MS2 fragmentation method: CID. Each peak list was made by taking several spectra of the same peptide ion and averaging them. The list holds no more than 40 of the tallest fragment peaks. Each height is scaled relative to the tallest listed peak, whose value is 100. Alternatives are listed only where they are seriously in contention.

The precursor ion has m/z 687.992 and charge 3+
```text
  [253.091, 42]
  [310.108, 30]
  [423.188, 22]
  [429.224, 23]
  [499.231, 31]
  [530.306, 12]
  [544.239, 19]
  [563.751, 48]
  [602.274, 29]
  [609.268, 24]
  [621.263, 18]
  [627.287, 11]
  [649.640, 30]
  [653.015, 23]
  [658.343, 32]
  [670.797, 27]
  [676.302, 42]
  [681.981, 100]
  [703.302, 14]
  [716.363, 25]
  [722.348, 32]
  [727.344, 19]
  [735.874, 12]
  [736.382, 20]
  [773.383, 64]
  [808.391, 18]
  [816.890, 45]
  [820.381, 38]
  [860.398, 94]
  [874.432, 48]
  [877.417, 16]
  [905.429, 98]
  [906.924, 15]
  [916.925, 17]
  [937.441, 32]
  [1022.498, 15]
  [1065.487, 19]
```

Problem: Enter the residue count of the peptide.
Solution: It has 18 residues.

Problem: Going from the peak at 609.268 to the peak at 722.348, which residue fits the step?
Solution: That is a gap of 113.080, so it matches leucine or isoleucine (L/I) (residue mass 113.084).

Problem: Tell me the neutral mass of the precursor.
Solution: 2060.954 Da, i.e. (m/z − 1.00728) × 3.

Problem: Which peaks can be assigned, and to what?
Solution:
y6	658.34
y8 +SD	860.40
y9++ +H	499.23
y10++ +E	563.75
y11++ +D	621.26
y12++ +V	670.80
y13++ +L	727.34
y14++ +W	820.38
y16++ +GL	905.43
y17+++ +H	649.64
b2 +DH	253.09
b3 +G	310.11
b4 +L	423.19
b5 +W	609.27
b6 +L	722.35
b9 +VDE	1065.49
p-H2O+++	681.98

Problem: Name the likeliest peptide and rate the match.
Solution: DHGLWLVDEHSDESPLGR
Match probability: 99%